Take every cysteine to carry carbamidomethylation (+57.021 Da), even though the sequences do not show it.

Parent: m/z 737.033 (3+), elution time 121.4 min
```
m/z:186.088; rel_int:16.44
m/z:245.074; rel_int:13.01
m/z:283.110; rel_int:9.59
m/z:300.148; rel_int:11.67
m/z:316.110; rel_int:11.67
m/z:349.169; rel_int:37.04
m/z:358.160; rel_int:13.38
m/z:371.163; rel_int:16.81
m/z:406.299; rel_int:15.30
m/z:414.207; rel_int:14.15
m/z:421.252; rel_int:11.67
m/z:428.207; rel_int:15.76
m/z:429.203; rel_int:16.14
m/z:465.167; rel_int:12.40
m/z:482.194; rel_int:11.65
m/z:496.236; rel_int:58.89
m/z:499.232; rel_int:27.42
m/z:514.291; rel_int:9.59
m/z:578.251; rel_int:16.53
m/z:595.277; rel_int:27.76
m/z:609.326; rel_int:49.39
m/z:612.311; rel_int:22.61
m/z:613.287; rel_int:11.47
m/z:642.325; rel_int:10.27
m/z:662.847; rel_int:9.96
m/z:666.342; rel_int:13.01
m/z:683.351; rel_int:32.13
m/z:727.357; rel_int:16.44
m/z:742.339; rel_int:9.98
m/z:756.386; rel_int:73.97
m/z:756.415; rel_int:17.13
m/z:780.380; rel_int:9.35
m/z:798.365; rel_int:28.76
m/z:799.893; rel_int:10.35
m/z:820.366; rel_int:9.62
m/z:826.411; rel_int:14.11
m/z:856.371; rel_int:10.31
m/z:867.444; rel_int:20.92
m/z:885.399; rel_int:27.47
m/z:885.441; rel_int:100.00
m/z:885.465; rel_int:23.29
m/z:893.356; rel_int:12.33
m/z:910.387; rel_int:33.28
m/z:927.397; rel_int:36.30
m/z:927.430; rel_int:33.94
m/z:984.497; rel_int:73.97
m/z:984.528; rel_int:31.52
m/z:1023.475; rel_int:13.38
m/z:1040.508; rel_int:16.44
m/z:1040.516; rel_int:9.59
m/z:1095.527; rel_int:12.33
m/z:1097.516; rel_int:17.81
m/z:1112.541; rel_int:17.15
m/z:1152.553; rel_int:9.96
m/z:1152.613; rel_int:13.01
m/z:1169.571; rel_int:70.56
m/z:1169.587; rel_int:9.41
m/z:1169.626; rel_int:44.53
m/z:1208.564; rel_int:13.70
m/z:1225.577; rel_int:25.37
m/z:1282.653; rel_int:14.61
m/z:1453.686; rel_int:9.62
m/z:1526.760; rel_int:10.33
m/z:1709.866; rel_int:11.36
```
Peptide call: ANNAQLADELGQVEFLFSDK
Est. probability: 0.99
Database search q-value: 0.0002
Taxon: Fasciola hepatica
Measured neutral mass: 2208.077 Da
Order taken from the database: A1-N2, N3-A4, S18-K20
Interpreted peaks:
b2: 186.088
int(DE): 245.074
int(ADE): 316.110
y3: 349.169
int(DEL): 358.160
b4: 371.163
b5-NH3: 482.194
y4: 496.236
b5: 499.232
b6-NH3: 595.277
y5: 609.326
b6: 612.311
b7: 683.351
y6: 756.386
b8: 798.365
y7: 885.441
b9-NH3: 910.387
b9: 927.430
y8: 984.497
b10-NH3: 1023.475
b10: 1040.508
y9-NH3: 1095.527
b11: 1097.516
y9: 1112.541
y10-NH3: 1152.553
y10: 1169.587
b12-NH3: 1208.564
b12: 1225.577
y11: 1282.653
b14: 1453.686
y13: 1526.760

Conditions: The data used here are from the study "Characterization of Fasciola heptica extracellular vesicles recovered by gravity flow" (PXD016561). Organism(s): Fasciola hepatica. The sample: material: extracellular vesicles from excretory-secretory products; time: adult stage, 5 h culture; extract: gravity flow dialysis isolation. For digestion, trypsin was used.